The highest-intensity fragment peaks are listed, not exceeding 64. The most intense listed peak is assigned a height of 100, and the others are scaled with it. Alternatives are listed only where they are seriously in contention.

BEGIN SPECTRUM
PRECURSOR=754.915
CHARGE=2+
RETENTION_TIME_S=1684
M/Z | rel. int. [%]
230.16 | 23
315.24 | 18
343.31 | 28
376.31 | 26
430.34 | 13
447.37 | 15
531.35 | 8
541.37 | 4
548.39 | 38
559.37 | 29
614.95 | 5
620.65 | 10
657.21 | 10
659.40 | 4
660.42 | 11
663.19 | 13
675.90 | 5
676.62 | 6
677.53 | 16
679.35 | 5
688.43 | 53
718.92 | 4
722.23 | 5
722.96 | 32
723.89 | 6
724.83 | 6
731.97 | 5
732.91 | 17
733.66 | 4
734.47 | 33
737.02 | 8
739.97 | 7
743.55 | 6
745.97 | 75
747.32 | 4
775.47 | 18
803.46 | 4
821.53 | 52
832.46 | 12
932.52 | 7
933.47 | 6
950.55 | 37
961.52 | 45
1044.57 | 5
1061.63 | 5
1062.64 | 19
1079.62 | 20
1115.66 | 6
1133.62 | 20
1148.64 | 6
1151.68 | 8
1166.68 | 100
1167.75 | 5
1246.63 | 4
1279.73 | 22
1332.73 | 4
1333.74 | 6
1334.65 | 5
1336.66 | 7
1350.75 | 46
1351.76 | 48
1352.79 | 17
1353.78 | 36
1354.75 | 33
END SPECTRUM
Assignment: [TMT6plex]-ISEESGETAK[TMT6plex], 99%
Formula: C58[13C]8H111N13[15N]2O24 | Matched intensity: 63% | Bond coverage: 9 of 9 | Organism: Homo sapiens | Neutral mass: 1507.815 Da | Residues whose order the peaks leave open: none
Explained peaks: 1166.68 is y9; 745.97 is precursor-H2O++; 688.43 is b4; 821.53 is y6; 961.52 is b7; 548.39 is y3; 950.55 is y7; 734.47 is y5; 559.37 is b3; 343.31 is b1; 376.31 is y1; 1133.62 is b9; 1079.62 is y8; 1062.64 is b8; 775.47 is b5; 315.24 is a1; 677.53 is y4; 447.37 is y2; 430.34 is b2; 832.46 is b6; 660.42 is a4 or y4-NH3; 932.52 is y7-H2O; 1148.64 is y9-H2O; 1115.66 is b9-H2O; 1061.63 is y8-H2O; 1167.75 is y9 M+1; 1044.57 is b8-H2O; 659.40 is y4-H2O; 541.37 is b3-H2O; 803.46 is y6-H2O

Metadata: The sample analysed here came from Homo sapiens. Sample details: run type: fraction series; strain: Jurkat; material: cells; health: T-cell acute lymphoblastic leukemia cell line; time: 4 hours; tmt channels: vehicle (DMSO) x3, ALV1 1 µM, ALV2 1 µM; fraction: 16. enzyme=trypsin. Precursors were fragmented using CID; instrument: Orbitrap Fusion Lumos. The fragment scans are low resolution (about ±0.5 m/z).